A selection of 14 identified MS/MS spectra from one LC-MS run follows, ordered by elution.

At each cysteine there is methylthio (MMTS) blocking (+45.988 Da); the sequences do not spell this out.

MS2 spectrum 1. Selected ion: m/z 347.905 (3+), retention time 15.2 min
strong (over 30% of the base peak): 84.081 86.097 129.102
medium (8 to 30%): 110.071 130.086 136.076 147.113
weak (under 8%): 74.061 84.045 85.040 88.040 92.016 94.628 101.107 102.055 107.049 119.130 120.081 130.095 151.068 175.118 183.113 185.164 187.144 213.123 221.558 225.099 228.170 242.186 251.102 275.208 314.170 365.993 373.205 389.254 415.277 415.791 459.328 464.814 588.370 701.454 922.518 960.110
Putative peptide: IVKIEAIKK (0.99)
Fragment assignments:
86.097	Imm-L/I
129.102	y1-H2O
84.081	Imm-K-NH3
147.113	y1
130.086	y1-NH3
185.164	a2
701.454	y6
84.045	Imm-E-H2O
314.170	internal-IEA
275.208	y2
588.370	y5
228.170	internal-VK
415.277	y7^2
464.814	y8^2
101.107	Imm-K
459.328	y4
242.186	internal-KI
102.055	Imm-E
74.061	y1^2

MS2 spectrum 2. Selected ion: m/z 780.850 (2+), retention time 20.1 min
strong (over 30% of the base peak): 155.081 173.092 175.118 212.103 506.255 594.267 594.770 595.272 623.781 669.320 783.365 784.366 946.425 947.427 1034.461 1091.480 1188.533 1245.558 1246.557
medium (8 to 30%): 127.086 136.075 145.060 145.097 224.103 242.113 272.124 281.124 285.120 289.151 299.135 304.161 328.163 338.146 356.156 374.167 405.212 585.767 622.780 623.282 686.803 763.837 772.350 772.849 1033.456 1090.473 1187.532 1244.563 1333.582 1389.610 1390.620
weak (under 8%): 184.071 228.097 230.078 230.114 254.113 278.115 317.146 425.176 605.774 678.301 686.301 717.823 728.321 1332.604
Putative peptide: ATGSGPGSYNYTTER (0.99)
Fragment assignments:
783.365	y6
212.103	b3-H2O
155.081	b2-H2O
173.092	b2
506.255	y4
175.118	y1
946.425	y7
594.267	y10^2
669.320	y5
1187.532	y10
145.097	a2
405.212	y3
356.156	b5-H2O
1033.456	y8
299.135	b4-H2O
304.161	y2
1090.473	y9
622.780	y11^2
242.113	internal-SGP
1244.563	y11
224.103	internal-SGP-H2O
136.075	Imm-Y
374.167	b5
289.151	a4
686.301	y13-NH3^2
317.146	b4
230.114	b3

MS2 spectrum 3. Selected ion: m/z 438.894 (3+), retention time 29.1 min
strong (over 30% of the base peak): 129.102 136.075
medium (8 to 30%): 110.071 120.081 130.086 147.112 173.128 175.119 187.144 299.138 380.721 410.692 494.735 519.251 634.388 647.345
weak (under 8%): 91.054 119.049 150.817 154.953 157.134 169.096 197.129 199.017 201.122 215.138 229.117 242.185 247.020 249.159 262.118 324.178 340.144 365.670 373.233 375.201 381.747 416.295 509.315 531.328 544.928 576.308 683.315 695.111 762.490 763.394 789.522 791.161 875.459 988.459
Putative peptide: YYLDLKENTR (0.99)
Fragment assignments:
136.075	Imm-Y
519.251	y4
299.138	a2
647.345	y5
175.119	y1
380.721	y6^2
875.459	y7
576.308	y9^2
324.178	y5^2

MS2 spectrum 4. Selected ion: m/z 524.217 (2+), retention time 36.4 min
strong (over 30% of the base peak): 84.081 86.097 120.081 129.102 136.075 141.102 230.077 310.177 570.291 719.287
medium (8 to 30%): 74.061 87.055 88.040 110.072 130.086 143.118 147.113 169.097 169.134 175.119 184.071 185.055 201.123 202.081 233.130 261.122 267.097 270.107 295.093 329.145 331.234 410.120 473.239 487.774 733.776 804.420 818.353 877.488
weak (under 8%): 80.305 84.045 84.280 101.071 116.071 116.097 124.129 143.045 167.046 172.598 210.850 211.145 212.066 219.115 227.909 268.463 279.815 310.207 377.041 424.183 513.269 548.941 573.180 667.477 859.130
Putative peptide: NDVCPYYK (0.99)
Fragment assignments:
129.102	y1-H2O
84.081	Imm-K-NH3
136.075	Imm-Y
230.077	b2
570.291	y4
719.287	y5
310.177	y2
87.055	a1
88.040	Imm-D
147.113	y1
130.086	y1-NH3
202.081	a2
329.145	b3
410.120	internal-CPY
818.353	y6
473.239	y3
212.066	b2-H2O
424.183	internal-PYY
573.180	internal-CPYY

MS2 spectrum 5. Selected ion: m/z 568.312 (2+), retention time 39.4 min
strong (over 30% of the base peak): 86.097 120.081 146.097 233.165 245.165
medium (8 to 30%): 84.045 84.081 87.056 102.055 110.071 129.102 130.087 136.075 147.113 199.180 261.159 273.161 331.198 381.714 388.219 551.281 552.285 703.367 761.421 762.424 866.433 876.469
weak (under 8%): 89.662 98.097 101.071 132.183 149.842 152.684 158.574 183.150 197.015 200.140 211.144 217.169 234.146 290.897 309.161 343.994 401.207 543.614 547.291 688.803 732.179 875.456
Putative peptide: FLNPIYGPSK (0.99)
Fragment assignments:
120.081	Imm-F
86.097	Imm-L/I
233.165	a2
129.102	y1-H2O
84.081	Imm-K-NH3
136.075	Imm-Y
388.219	y4
261.159	b2
87.056	Imm-N
147.113	y1
331.198	y3
551.281	y5
761.421	y7
130.087	y1-NH3
234.146	y2
875.456	y8
183.150	internal-PI-CO
211.144	internal-PI

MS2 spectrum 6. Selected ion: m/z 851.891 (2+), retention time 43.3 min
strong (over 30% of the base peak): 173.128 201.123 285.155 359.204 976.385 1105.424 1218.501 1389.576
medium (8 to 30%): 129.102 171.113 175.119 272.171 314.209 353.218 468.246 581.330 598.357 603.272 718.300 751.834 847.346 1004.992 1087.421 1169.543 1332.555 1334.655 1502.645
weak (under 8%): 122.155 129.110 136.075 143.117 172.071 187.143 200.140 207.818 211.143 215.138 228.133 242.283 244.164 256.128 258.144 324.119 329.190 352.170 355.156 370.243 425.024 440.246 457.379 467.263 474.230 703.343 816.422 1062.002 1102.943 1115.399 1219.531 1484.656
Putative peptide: SIIGNIEEEDEDSPR (0.99)
Fragment assignments:
1105.424	y9
173.128	a2
1389.576	y12
201.123	b2
976.385	y8
1218.501	y10
359.204	y3
285.155	internal-IGN
847.346	y7
1087.421	y9-H2O
718.300	y6
272.171	y2
603.272	y5
1332.555	y11
468.246	b5-NH3
175.119	y1
598.357	b6
353.218	b4-H2O
171.113	internal-IG
751.834	y13^2
314.209	b3
581.330	b6-NH3
467.263	b5-H2O
474.230	y4
143.117	internal-IG-CO
1484.656	y13-H2O
172.071	internal-GN
200.140	internal-NI-CO
228.133	internal-NI

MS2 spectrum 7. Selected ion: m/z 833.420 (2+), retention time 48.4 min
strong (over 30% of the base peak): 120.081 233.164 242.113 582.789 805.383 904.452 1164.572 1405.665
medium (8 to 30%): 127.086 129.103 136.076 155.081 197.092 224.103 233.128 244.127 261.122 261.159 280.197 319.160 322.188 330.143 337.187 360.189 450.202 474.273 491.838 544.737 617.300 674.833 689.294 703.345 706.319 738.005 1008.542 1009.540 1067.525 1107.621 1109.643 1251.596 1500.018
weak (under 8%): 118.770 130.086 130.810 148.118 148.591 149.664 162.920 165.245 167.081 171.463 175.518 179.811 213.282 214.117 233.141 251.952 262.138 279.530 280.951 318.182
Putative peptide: FIGPSPYVVQQMGDK (0.99)
Fragment assignments:
233.164	a2
1164.572	y10
582.789	y10^2
805.383	y7
120.081	Imm-F
1405.665	y13
904.452	y8
242.113	internal-GPS
261.122	internal-PY
261.159	b2
155.081	internal-GP
233.128	internal-PY-CO
1251.596	y11
706.319	y6
1067.525	y9
703.345	y13^2
450.202	y4
127.086	internal-GP-CO
617.300	y11-H2O^2
129.103	y1-H2O
319.160	y3
360.189	internal-PYV
224.103	internal-GPS-H2O
689.294	y6-NH3
674.833	y12^2
244.127	y2-H2O
136.076	Imm-Y
318.182	b3
130.086	y1-NH3
262.138	y2

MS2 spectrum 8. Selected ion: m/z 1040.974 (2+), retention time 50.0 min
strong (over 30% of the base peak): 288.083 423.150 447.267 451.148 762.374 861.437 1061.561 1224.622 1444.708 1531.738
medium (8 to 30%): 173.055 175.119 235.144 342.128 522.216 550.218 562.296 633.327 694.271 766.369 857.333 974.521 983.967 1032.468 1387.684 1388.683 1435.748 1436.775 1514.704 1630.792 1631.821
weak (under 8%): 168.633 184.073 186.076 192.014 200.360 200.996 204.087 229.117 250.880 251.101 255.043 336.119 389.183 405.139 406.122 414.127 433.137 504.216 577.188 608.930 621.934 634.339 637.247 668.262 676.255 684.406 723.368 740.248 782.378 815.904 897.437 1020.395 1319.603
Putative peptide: DGDYVSGYYSLVEADGSKR (0.99)
Fragment assignments:
1531.738	y14
288.083	b3
1224.622	y11
447.267	y4
1061.561	y10
1444.708	y13
451.148	b4
861.437	y8
423.150	a4
762.374	y7
633.327	y6
175.119	y1
550.218	b5
766.369	y14^2
857.333	b8
974.521	y9
1388.683	y12+i
522.216	a5
1032.468	p-NH3^2
173.055	b2
1630.792	y15
1387.684	y12
562.296	y5
1514.704	y14-NH3
694.271	b7
336.119	internal-GDY
637.247	b6
815.904	y15^2
251.101	internal-YS
1020.395	b9
897.437	y16^2
676.255	b7-H2O
433.137	b4-H2O
229.117	internal-VE

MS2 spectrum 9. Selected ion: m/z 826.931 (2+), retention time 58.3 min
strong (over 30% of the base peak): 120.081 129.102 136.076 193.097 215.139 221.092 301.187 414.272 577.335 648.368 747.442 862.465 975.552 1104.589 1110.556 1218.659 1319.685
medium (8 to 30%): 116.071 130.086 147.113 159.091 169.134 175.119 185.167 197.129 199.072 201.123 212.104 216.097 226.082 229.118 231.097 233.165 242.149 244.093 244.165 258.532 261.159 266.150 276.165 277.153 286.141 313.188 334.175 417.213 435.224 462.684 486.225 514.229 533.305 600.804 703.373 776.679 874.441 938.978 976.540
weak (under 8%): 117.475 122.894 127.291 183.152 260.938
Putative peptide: GYLTNELDVAYIGPK (0.99)
Fragment assignments:
301.187	y3
975.552	y9
136.076	Imm-Y
862.465	y8
193.097	a2
221.092	b2
1319.685	y12
129.102	y1-H2O
648.368	y6
1104.589	y10
577.335	y5
747.442	y7
414.272	y4
215.139	internal-LT
334.175	b3
147.113	y1
216.097	internal-TN
244.165	y2
201.123	internal-LD-CO
244.093	internal-NE
197.129	internal-LT-H2O
130.086	y1-NH3
229.118	internal-LD
435.224	b4
286.141	internal-DVA
277.153	internal-YL
417.213	b4-H2O
226.082	internal-NE-H2O

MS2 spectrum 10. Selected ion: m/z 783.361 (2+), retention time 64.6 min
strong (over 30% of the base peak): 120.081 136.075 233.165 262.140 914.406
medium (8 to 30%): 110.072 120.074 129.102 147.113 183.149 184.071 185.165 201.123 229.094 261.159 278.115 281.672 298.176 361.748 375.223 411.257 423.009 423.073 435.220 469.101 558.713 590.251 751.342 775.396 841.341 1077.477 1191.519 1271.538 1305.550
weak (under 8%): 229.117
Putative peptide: LFNNYYNCLLDK (0.99)
Fragment assignments:
120.081	Imm-F
233.165	a2
914.406	y7
262.140	y2
136.075	Imm-Y
1305.550	y10
1077.477	y8
751.342	y6
375.223	y3
129.102	y1-H2O
1191.519	b9
229.094	internal-NN
147.113	y1
261.159	b2
201.123	internal-LD-CO
278.115	internal-NY
229.117	internal-LD

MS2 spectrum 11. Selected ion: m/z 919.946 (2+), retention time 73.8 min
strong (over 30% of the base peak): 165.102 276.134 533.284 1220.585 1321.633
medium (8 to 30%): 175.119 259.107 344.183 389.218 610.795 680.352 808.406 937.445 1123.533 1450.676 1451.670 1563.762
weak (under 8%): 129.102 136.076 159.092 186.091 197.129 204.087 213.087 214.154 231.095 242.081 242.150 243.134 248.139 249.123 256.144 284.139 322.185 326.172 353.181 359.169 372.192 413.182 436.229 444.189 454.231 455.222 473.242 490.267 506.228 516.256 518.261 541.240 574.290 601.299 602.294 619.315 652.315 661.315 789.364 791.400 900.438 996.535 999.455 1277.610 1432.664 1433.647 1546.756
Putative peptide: FQLETPWEQFPNFR (0.99)
Fragment assignments:
1220.585	y9
276.134	b2
533.284	y4
1321.633	y10
1563.762	y12
389.218	b3
808.406	y6
1451.670	y11+i
259.107	b2-NH3
680.352	y5
1450.676	y11
937.445	y7
610.795	y9^2
175.119	y1
1123.533	y8
344.183	internal-LET
413.182	internal-PWE
284.139	internal-PW
243.134	internal-LE
256.144	internal-PW-CO
490.267	a4
601.299	b5-H2O
541.240	internal-PWEQ
661.315	y10^2
242.150	internal-QL
1433.647	y11-NH3
518.261	b4
1432.664	y11-H2O
326.172	internal-LET-H2O
159.092	Imm-W
516.256	y4-NH3
231.095	internal-ET
248.139	a2
213.087	internal-ET-H2O
214.154	internal-QL-CO
436.229	y3
652.315	y10-H2O^2
619.315	b5
372.192	b3-NH3
359.169	internal-FPN
322.185	y2
444.189	internal-WEQ

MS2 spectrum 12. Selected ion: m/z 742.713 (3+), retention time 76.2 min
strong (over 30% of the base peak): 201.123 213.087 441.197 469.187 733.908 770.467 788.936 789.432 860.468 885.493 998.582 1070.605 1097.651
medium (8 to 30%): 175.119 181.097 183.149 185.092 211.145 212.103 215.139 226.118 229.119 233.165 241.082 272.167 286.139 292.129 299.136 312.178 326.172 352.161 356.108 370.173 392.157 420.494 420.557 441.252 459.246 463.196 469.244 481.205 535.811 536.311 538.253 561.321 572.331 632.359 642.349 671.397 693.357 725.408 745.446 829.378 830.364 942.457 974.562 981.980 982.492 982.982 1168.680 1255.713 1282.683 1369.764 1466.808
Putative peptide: (pyro)-QEDIYQPNSAVLDVVIFHR (0.99)
Fragment assignments:
441.197	a4
998.582	y8
733.908	y13^2
789.432	y14-NH3^2
770.467	y6
885.493	y7
213.087	a2
201.123	internal-DI-CO
788.936	y14-H2O^2
1097.651	y9
469.187	b4
356.108	b3
459.246	y3
671.397	y5
212.103	internal-PN
572.331	y4
175.119	y1
1255.713	y11
370.173	internal-PNSA
299.136	internal-PNS
1466.808	y13
292.129	internal-YQ
241.082	b2
1168.680	y10
469.244	internal-PNSAV
1369.764	y12
226.118	internal-QP
229.119	internal-DI
312.178	y2

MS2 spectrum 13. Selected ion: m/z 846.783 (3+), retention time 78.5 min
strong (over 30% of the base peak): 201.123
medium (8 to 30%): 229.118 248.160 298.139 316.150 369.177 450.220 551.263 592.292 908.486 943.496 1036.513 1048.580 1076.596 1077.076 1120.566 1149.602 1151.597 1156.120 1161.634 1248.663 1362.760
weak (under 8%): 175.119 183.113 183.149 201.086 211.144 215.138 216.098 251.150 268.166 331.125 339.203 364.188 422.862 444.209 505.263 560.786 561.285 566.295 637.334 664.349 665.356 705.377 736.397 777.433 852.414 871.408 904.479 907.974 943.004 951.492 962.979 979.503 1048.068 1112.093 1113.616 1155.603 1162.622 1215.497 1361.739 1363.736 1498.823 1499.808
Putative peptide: DISAGPLASDLHLVIGSDLLTSDTK (0.99)
Fragment assignments:
201.123	a2
229.118	b2
298.139	b3-H2O
1036.513	y10
1149.602	y11
551.263	y5
248.160	y2
316.150	b3
1248.663	y12
369.177	b4-H2O
450.220	y4
1155.603	y23^2
444.209	b5
215.138	internal-LT
566.295	y11-H2O^2
943.004	y18^2
1361.739	y13
979.503	y9
664.349	y6
1048.068	y20^2
216.098	internal-SAG
183.149	internal-PL-CO
777.433	y7
1112.093	y22^2
1498.823	y14
268.166	internal-GPL
339.203	internal-AGPL
251.150	internal-LH
211.144	internal-PL

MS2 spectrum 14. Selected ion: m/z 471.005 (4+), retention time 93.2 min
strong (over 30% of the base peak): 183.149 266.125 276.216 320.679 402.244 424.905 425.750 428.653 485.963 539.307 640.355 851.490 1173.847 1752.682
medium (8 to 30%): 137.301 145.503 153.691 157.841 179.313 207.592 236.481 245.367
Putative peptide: GAHFPFNFLPITHLNR (0.90)
Fragment assignments:
640.355	y5
425.750	y7^2
539.307	y4
320.679	y5^2
266.125	b3
402.244	y3

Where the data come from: Sample: Diaphorina citri. Whole psyllids cryoground, TCA/acetone precipitation, urea/TEAB resuspension, DTT reduction, MMTS alkylation, trypsin digestion, MCX SPE cleanup; LC-MS/MS on a Q Exactive. Proteolysis: trypsin. The experiment used Q Exactive as its mass spectrometer.